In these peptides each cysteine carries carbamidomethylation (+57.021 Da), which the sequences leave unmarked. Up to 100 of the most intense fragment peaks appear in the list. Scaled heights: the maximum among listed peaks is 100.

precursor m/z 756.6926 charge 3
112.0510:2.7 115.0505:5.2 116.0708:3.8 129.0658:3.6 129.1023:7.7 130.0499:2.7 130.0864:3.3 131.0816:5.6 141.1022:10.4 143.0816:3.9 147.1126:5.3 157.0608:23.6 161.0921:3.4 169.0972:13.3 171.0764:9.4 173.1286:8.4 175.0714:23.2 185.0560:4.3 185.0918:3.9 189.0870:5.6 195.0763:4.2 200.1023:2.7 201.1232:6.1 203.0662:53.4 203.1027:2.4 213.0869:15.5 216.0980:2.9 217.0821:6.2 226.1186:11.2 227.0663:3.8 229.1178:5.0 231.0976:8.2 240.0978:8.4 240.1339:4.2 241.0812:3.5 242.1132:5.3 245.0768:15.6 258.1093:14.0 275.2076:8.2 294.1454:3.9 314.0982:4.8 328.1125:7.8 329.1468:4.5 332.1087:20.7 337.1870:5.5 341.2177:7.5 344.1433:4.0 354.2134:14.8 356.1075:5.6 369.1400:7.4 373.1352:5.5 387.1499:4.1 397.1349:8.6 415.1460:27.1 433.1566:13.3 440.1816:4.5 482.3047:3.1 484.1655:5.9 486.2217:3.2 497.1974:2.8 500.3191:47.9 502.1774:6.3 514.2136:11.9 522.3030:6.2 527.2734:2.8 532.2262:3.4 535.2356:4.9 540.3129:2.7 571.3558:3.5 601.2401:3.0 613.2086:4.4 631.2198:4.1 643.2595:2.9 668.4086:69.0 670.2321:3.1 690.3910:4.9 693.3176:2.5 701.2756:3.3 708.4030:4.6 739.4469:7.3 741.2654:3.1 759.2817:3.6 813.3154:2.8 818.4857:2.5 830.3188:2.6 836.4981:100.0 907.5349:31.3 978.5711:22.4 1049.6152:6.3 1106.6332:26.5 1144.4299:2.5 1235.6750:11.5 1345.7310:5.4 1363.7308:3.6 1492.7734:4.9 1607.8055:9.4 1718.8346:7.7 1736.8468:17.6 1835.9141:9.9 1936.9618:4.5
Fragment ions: 129.07 = int GA, 129.10 = y1-H2O, 130.09 = y1-NH3, 141.10 = int AP-CO, 143.08 = int AA, 147.11 = y1, 169.10 = int AP, 173.13 = int TV-CO, 175.07 = a2, 185.06 = b2-H2O, 200.10 = int GAA, 201.12 = int TV, 203.07 = b2, 203.10 = int ET-CO, 213.09 = int ET-H2O, 217.08 = int DE-CO, 226.12 = int PQ, 227.07 = int DE-H2O, 229.12 = int VE, 231.10 = int ET, 240.10 = int EQ-H2O, 240.13 = int AAP, 245.08 = int DE, 258.11 = int EQ, 275.21 = y2, 314.10 = b3-H2O, 329.15 = int EGAA, 332.11 = b3, 337.19 = int APAP, 344.14 = int VED, 354.21 = int PQK, 369.14 = int EQE-H2O, 373.14 = int DEQ, 387.15 = int EQE, 415.15 = b4-H2O, 433.16 = b4, 482.30 = y4-H2O, 500.32 = y4, 502.18 = int EDEQ, 514.21 = b5-H2O, 522.30 = int PAPQK, 532.23 = b5, 571.36 = y5, 643.26 = b6-H2O, 668.41 = y6, 739.45 = y7, 836.50 = y8, 907.53 = y9, 978.57 = y10, 1049.62 = y11, 1106.63 = y12, 1144.43 = b10-H2O, 1235.68 = y13, 1345.73 = y14-H2O, 1363.73 = y14, 1492.77 = y15, 1607.81 = y16, 1718.83 = y17-H2O, 1736.85 = y17, 1835.91 = y18, 1936.96 = y19
Interpretation: SDETVEDEQEGAAAPAPAPQKK (confidence 99%)
Intensity explained: 81% | Bonds covered: 19 of 21 | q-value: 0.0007 | Precursor neutral mass: 2267.056 Da

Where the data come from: Species listed for the study: Spodoptera frugiperda and Trichoplusia ni. Sample details: strain: Sf21; material: cells; extract: tryptic peptides, high pH reversed-phase prefractionated; method: MaxQuant Andromeda peak list, HCD FTMS. The digestion used trypsin. The software merged each recognised isotope cluster into one peak at charge 1.